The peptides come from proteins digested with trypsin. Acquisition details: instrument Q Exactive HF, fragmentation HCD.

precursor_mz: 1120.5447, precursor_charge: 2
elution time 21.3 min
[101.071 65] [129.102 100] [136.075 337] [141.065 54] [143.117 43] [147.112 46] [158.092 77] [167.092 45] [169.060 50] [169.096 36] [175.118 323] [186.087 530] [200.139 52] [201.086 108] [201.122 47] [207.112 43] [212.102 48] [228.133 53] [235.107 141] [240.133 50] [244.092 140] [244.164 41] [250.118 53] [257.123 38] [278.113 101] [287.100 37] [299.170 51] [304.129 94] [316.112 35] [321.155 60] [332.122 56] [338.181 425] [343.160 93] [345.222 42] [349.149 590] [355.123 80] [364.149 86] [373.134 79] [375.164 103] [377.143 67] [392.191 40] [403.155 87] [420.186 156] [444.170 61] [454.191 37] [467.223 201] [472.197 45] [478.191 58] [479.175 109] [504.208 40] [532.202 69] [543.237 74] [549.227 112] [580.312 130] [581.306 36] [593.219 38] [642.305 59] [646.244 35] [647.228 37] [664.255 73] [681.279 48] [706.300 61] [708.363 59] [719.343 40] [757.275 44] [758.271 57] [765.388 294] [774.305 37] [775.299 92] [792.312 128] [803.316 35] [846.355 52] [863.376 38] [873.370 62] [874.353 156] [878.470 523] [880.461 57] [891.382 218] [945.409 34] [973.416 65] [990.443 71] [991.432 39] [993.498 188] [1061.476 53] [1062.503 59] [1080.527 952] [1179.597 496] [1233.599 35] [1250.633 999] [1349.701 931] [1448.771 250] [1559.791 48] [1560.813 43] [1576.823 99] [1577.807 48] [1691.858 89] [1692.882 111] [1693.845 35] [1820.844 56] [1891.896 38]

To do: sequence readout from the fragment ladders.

Neutral mass 2239.075 Da (precursor m/z 1120.5447, 2+).

y series read C-terminus first; origin at water plus a proton (19.018):
y1 175.118: +156.100 = R
y2 338.181: +163.063 = Y
y3 467.223: +129.042 = E
y4 580.312: +113.089 = L/I
y5 708.363: +128.051 = Q
y6 765.388: +57.025 = G
y7 878.470: +113.082 = L/I
y8 993.498: +115.028 = D
y9 1080.527: +87.029 = S
y10 1179.597: +99.070 = V
y11 1250.633: +71.036 = A
y12 1349.701: +99.068 = V
y13 1448.771: +99.070 = V
y14 1576.823: +128.052 = Q
y15 1691.858: +115.035 = D
What is left from the last y ion to MH+: 548.22 = a gap that this step does not resolve

b ladder (N-terminus first), start = proton (1.007):
b2 186.087: +185.080 = a gap that fits A + N, or G + Q (order open)
b3 349.149: +163.062 = Y
b4 420.186: +71.037 = A
b5 549.227: +129.041 = E
b6 664.255: +115.028 = D
b7 792.312: +128.057 = Q
b8 891.382: +99.070 = V
b9 990.443: +99.061 = V

The steps fix <gap 185.080>YAEDQVVAVSDLGQLEYR, where a mass stands for residues that they leave open. L = Leu or Ile.

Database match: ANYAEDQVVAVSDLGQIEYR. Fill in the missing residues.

Gap 185.080 -> AN (185.080)
The whole peptide comes to 2239.076 Da, against 2239.075 measured.

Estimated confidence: 99%
Annotation: 175.118 = y1 +R, 338.181 = y2 +Y, 467.223 = y3 +E, 580.312 = y4 +I, 708.363 = y5 +Q, 765.388 = y6 +G, 878.470 = y7 +L, 993.498 = y8 +D, 1080.527 = y9 +S, 1179.597 = y10 +V, 1250.633 = y11 +A, 1349.701 = y12 +V, 1448.771 = y13 +V, 1576.823 = y14 +Q, 1691.858 = y15 +D, 186.087 = b2 +AN, 349.149 = b3 +Y, 420.186 = b4 +A, 549.227 = b5 +E, 664.255 = b6 +D, 792.312 = b7 +Q, 891.382 = b8 +V, 990.443 = b9 +V, 1233.599 = y11-NH3, 1559.791 = y14-NH3, 169.060 = b2-NH3, 332.122 = b3-NH3, 403.155 = b4-NH3, 532.202 = b5-NH3, 646.244 = b6-H2O, 647.228 = b6-NH3, 774.305 = b7-H2O, 873.370 = b8-H2O, 874.353 = b8-NH3, 973.416 = b9-NH3, 158.092 = a2, 321.155 = a3, 392.191 = a4, 200.139 = internal QV-CO, 201.086 = internal AE, 207.112 = internal YA-CO, 228.133 = internal QV, 235.107 = internal YA, 244.092 = internal DQ, 250.118 = internal NY-CO, 278.113 = internal NY, 299.170 = internal LGQ, 316.112 = internal AED, 343.160 = internal DQV, 355.123 = internal EDQ-H2O, 364.149 = internal YAE, 373.134 = internal EDQ, 444.170 = internal AEDQ, 478.191 = internal NYAE, 479.175 = internal YAED, 101.071 = imm Q, 136.075 = imm Y